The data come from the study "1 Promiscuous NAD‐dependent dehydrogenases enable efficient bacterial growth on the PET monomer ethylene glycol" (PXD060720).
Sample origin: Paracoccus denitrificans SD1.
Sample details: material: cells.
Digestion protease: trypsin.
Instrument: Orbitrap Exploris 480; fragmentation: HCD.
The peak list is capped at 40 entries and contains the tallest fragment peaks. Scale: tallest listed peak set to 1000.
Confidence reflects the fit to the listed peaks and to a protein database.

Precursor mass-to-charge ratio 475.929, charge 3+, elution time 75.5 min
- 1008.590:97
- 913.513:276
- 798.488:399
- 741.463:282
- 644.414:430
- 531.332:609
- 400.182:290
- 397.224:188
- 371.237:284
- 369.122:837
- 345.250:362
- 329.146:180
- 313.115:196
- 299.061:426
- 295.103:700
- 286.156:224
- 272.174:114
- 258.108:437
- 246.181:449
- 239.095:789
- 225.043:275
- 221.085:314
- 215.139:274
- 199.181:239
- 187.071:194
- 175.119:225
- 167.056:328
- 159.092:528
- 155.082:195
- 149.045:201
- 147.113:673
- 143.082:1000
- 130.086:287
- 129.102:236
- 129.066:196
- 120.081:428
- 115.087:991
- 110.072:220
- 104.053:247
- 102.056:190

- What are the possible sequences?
  AAAGELDGPLWVVK
P(correct): 99%

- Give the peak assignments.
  {"y1 +K": 147.11, "y2 +V": 246.18, "y3 +V": 345.25, "y4 +W": 531.33, "y5 +L": 644.41, "y6 +P": 741.46, "y6^2+": 371.24, "y7 +G": 798.49, "y8 +D": 913.51, "b2 +AA": 143.08, "b5 +AGE": 400.18, "y1-H2O": 129.10, "y1-NH3": 130.09, "y9-H2O": 1008.59, "a2": 115.09, "internal AG": 129.07, "internal GP": 155.08, "internal GE": 187.07, "internal AGE": 258.11, "internal WV": 286.16, "internal AAGE": 329.15, "internal PLW": 397.22, "E immonium": 102.06, "W immonium": 159.09}

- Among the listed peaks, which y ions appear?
  y1, y2, y3, y4, y5, y6, y7 and y8.

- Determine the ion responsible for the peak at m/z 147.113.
  m/z 147.113 is due to y1, that is, the last residue (K), charge 1+.

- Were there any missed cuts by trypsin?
  No missed sites.